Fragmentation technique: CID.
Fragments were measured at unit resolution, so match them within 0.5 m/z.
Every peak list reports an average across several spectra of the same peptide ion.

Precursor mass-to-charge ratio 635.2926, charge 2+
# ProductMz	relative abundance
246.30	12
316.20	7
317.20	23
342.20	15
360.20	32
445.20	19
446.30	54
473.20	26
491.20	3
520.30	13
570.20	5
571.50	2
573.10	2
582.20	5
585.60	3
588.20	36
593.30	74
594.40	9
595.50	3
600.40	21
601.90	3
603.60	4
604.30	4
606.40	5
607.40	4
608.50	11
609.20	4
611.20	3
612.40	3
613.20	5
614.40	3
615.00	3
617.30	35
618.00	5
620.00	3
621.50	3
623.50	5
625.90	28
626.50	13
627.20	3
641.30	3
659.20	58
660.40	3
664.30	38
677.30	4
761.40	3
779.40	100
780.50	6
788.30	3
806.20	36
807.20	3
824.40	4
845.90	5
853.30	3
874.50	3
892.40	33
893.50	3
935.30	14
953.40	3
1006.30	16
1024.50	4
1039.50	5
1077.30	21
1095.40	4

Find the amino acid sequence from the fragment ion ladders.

The neutral mass calculated from the precursor m/z 635.2926 and charge 2+ is 1268.571 Da.

The y-ion series, read from the C-terminus, with a start of 19.018 (water plus a proton):
y2 246.30: +227.28 = a gap that could be A + R, or K/Q + V, or L/I + N
y3 317.20: +70.90 = A
y4 446.30: +129.10 = E
y5 593.30: +147.00 = F
y6 664.30: +71.00 = A
y7 779.40: +115.10 = D
y8 892.40: +113.00 = L/I
y9 1039.50: +147.10 = a gap consistent with F, or M(+15.99)
Gap from the last y ion to MH+: 230.08 = a gap that could be D + D, or E + T, or M + V

The b ions, taken from the N-terminus, build up from a proton (1.007):
b? 491.20: +490.19 = a gap, not read here
b? 677.30: +186.10 = a gap that could be W, or A + D, or E + G, or S + V
b? 824.40: +147.10 = F
b? 953.40: +129.00 = E
b? 1024.50: +71.10 = A
b? 1095.40: +70.90 = A
Spacing between the final b ion and MH+ minus water: 156.17 = R

Together the steps give [230.08][147.10]LDAFEAAR, with each open stretch written as its mass. Any L could be I.

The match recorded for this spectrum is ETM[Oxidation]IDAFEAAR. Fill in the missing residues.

Gap 230.08 -> ET (230.090)
Gap 147.10 -> M[Oxidation] (147.035)
Calculated mass 1268.571 Da; observed 1268.571 Da.

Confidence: almost certain
Assignments:
246.30  y2
317.20  y3
360.20  b3-H2O
446.30  y4
473.20  b4-H2O
491.20  b4
520.30  y9(2+)
588.20  b5-H2O
593.30  y5
594.40  y5 13C
626.50  precursor-H2O(2+)
659.20  b6-H2O
664.30  y6
677.30  b6
761.40  y7-H2O
779.40  y7
780.50  y7 13C
824.40  b7
874.50  y8-H2O
892.40  y8
893.50  y8 13C
935.30  b8-H2O
953.40  b8
1006.30  b9-H2O
1024.50  b9
1039.50  y9
1095.40  b10